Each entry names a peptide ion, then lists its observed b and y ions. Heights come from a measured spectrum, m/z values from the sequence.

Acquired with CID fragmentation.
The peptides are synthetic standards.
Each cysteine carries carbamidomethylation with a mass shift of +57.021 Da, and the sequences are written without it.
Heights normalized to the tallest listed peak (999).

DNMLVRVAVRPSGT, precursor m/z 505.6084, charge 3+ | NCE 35
230.077 [230] "b2"
308.674 [20] "y6²⁺"
344.193 [80] "y7²⁺"
361.118 [260] "b3"
365.189 [130] "b6²⁺"
393.727 [40] "y8²⁺"
414.723 [140] "b7²⁺"
450.242 [400] "b8²⁺"
471.778 [350] "y9²⁺"
474.202 [170] "b4"
499.776 [70] "b9²⁺"
517.273 [110] "y5"
521.312 [999] "y10²⁺"
573.270 [60] "b5"
577.827 [849] "b10²⁺"
616.341 [609] "y6"
626.353 [20] "b11²⁺"
643.374 [539] "y12²⁺"
669.869 [50] "b12²⁺"
687.378 [170] "y7"
698.380 [240] "b13²⁺"
700.396 [40] "y13²⁺"
729.371 [50] "b6"
786.447 [80] "y8"
828.440 [40] "b7"
899.477 [20] "b8"

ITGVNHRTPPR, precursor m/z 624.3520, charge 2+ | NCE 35
175.119 [20] "y1"
215.139 [31] "b2"
272.160 [92] "b3"
369.224 [999] "y3"
371.229 [61] "b4"
382.220 [285] "y6²⁺"
389.720 [31] "b7²⁺"
439.241 [92] "y7²⁺"
440.243 [41] "b8²⁺"
470.272 [724] "y4"
485.272 [20] "b5"
488.775 [163] "y8²⁺"
517.286 [235] "y9²⁺"
537.296 [163] "b10²⁺"
567.810 [224] "y10²⁺"
763.432 [122] "y6"
778.432 [510] "b7"
877.475 [122] "y7"
879.480 [764] "b8"
976.544 [31] "y8"
1033.565 [41] "y9"
1073.585 [194] "b10"

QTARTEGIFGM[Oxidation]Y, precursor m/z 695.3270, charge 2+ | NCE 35
230.114 [10] "b2"
329.117 [150] "y2"
386.138 [230] "y3"
457.252 [40] "b4"
531.272 [110] "b10²⁺"
533.206 [999] "y4"
558.299 [50] "b5"
604.790 [420] "b11²⁺"
631.298 [10] "y11²⁺"
646.291 [50] "y5"
687.342 [709] "b6"
703.312 [40] "y6"
744.363 [50] "b7"
832.355 [40] "y7"
857.448 [999] "b8"
933.402 [30] "y8"
1004.516 [410] "b9"
1061.537 [100] "b10"
1089.503 [30] "y9"
1160.541 [50] "y10"

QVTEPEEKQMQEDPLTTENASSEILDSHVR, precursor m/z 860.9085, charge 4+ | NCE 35
329.182 [10] "b3"
411.246 [20] "y3"
420.240 [10] "y7²⁺"
458.225 [20] "b4"
471.232 [10] "b8²⁺"
484.762 [20] "y8²⁺"
498.278 [50] "y4"
528.278 [20] "y9²⁺"
555.277 [10] "b5"
571.794 [20] "y10²⁺"
600.782 [20] "b10²⁺"
607.312 [20] "y11²⁺"
613.305 [70] "y5"
623.650 [110] "y17³⁺"
664.334 [30] "y12²⁺"
684.320 [20] "b6"
726.389 [100] "y6"
728.855 [50] "y13²⁺"
729.332 [60] "b12²⁺"
747.693 [70] "y20³⁺"
779.379 [120] "y14²⁺"
786.846 [80] "b13²⁺"
791.373 [30] "y21³⁺"
813.362 [30] "b7"
829.903 [160] "y15²⁺"
834.059 [70] "y22³⁺"
835.372 [50] "b14²⁺"
839.473 [130] "y7"
876.757 [20] "y23³⁺"
886.445 [50] "y16²⁺"
891.914 [20] "b15²⁺"
919.771 [100] "y24³⁺"
934.971 [589] "y17²⁺"
941.457 [20] "b8"
942.438 [30] "b16²⁺"
962.786 [20] "y25³⁺"
968.516 [40] "y8"
992.485 [170] "y18²⁺"
995.136 [999] "y26³⁺"
1038.151 [90] "y27³⁺"
1055.548 [50] "y9"
1057.006 [100] "y19²⁺"
1057.483 [170] "b18²⁺"
1069.516 [20] "b9"
1071.833 [669] "y28³⁺"
1089.505 [20] "b29³⁺"
1104.856 [40] "y29³⁺"
1114.505 [30] "b19²⁺"
1121.035 [50] "y20²⁺"
1142.580 [50] "y10"
1186.555 [40] "y21²⁺"
1193.539 [10] "b21²⁺"
1213.617 [20] "y11"
1301.577 [10] "b23²⁺"
1327.660 [10] "y12"
1328.615 [10] "b11"
1557.750 [20] "y14"

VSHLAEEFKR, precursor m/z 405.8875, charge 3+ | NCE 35
175.119 [182] "y1"
187.108 [121] "b2"
225.645 [515] "y3²⁺"
290.166 [121] "y4²⁺"
303.214 [121] "y2"
324.167 [91] "b3"
354.687 [91] "y5²⁺"
383.690 [121] "b7²⁺"
390.206 [424] "y6²⁺"
437.251 [91] "b4"
446.748 [575] "y7²⁺"
450.282 [121] "y3"
508.288 [61] "b5"
515.277 [999] "y8²⁺"
521.272 [726] "b9²⁺"
558.793 [938] "y9²⁺"
579.325 [61] "y4"
637.330 [91] "b6"
708.367 [61] "y5"
766.373 [91] "b7"
779.405 [121] "y6"
892.489 [30] "y7"

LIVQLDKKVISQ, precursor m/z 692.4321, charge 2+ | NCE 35
227.175 [100] "b2"
234.108 [100] "y2"
347.193 [50] "y3"
454.302 [100] "b4"
469.805 [100] "b8²⁺"
519.340 [50] "b9²⁺"
529.814 [200] "y9²⁺"
567.386 [100] "b5"
574.356 [150] "y5"
575.882 [150] "b10²⁺"
579.348 [699] "y10²⁺"
619.398 [999] "b11²⁺"
635.890 [100] "y11²⁺"
682.413 [200] "b6"
702.451 [200] "y6"
810.508 [50] "b7"
817.478 [200] "y7"
930.562 [200] "y8"
938.603 [100] "b8"
1037.672 [250] "b9"
1058.620 [50] "y9"
1150.756 [350] "b10"
1157.689 [50] "y10"
1237.788 [450] "b11"

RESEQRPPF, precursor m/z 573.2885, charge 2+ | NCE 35
251.616 [20] "b4²⁺"
263.139 [360] "y2"
286.151 [80] "b2"
360.192 [999] "y3"
373.183 [60] "b3"
393.696 [340] "b6²⁺"
430.717 [20] "y7²⁺"
442.223 [40] "b7²⁺"
490.749 [90] "b8²⁺"
502.226 [629] "b4"
516.293 [40] "y4"
630.284 [110] "b5"
644.352 [509] "y5"
773.394 [30] "y6"
786.385 [340] "b6"
860.426 [180] "y7"
989.469 [120] "y8"

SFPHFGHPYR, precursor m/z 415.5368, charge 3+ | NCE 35
218.121 [20] "y3²⁺"
235.108 [140] "b2"
337.158 [779] "b6²⁺"
388.696 [20] "y6²⁺"
405.688 [40] "b7²⁺"
435.235 [30] "y3"
457.225 [40] "y7²⁺"
505.751 [999] "y8²⁺"
776.384 [20] "y6"

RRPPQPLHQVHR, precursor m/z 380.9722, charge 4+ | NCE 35
156.593 [20] "y2²⁺"
157.108 [20] "b2²⁺"
175.119 [290] "y1"
206.127 [20] "y3²⁺"
254.161 [30] "b4²⁺"
270.156 [110] "y4²⁺"
296.172 [20] "y7³⁺"
312.178 [230] "y2"
313.210 [70] "b2"
318.190 [40] "b5²⁺"
328.195 [150] "b8³⁺"
338.686 [20] "y5²⁺"
366.717 [20] "b6²⁺"
370.881 [350] "b9³⁺"
395.228 [10] "y6²⁺"
403.904 [50] "b10³⁺"
410.262 [30] "b3"
411.246 [280] "y3"
423.259 [330] "b7²⁺"
443.754 [160] "y7²⁺"
449.590 [170] "b11³⁺"
455.593 [40] "y11³⁺"
491.788 [999] "b8²⁺"
539.305 [220] "y4"
556.310 [60] "y9²⁺"
605.352 [120] "b10²⁺"

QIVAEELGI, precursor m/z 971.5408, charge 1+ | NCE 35
341.218 [40] "b3"
412.255 [40] "b4"
431.250 [20] "y4"
541.298 [100] "b5"
560.293 [30] "y5"
631.330 [80] "y6"
670.341 [340] "b6"
730.398 [70] "y7"
783.425 [999] "b7"
840.446 [759] "b8"

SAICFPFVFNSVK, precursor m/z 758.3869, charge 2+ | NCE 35
246.181 [10] "y2"
272.160 [30] "b3"
333.213 [10] "y3"
420.734 [30] "y7²⁺"
432.191 [90] "b4"
447.256 [60] "y4"
469.261 [10] "y8²⁺"
542.795 [20] "y9²⁺"
579.260 [250] "b5"
594.325 [200] "y5"
622.810 [999] "y10²⁺"
676.312 [30] "b6"
679.352 [440] "y11²⁺"
693.393 [60] "y6"
714.871 [40] "y12²⁺"
823.381 [30] "b7"
840.461 [40] "y7"
922.449 [130] "b8"
937.514 [959] "y8"
1069.518 [50] "b9"
1084.583 [430] "y9"
1183.560 [20] "b10"
1244.613 [270] "y10"
1270.593 [10] "b11"
1369.661 [30] "b12"

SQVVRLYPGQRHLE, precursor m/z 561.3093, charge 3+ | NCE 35
199.605 [10] "y3²⁺"
216.098 [90] "b2"
261.145 [40] "y2"
285.672 [10] "b5²⁺"
315.166 [30] "b3"
342.214 [20] "b6²⁺"
398.203 [10] "y3"
418.722 [240] "y7²⁺"
423.745 [30] "b7²⁺"
500.254 [20] "y8²⁺"
500.782 [20] "b9²⁺"
554.305 [20] "y4"
570.336 [40] "b5"
634.847 [50] "y10²⁺"
642.862 [60] "b11²⁺"
682.363 [30] "y5"
683.420 [130] "b6"
684.381 [220] "y11²⁺"
711.392 [579] "b12²⁺"
733.915 [999] "y12²⁺"
739.385 [70] "y6"
767.934 [70] "b13²⁺"
836.437 [370] "y7"
846.483 [170] "b7"

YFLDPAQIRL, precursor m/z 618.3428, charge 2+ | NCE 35
288.203 [90] "y2"
311.139 [490] "b2"
349.221 [80] "y6²⁺"
401.287 [110] "y3"
406.735 [10] "y7²⁺"
424.223 [120] "b3"
463.277 [60] "y8²⁺"
529.346 [90] "y4"
536.811 [70] "y9²⁺"
539.250 [589] "b4"
552.795 [350] "b9²⁺"
600.383 [270] "y5"
636.303 [20] "b5"
697.436 [999] "y6"
707.340 [40] "b6"
812.462 [639] "y7"
835.398 [90] "b7"
925.547 [789] "y8"
948.483 [110] "b8"
1072.615 [20] "y9"
1104.584 [70] "b9"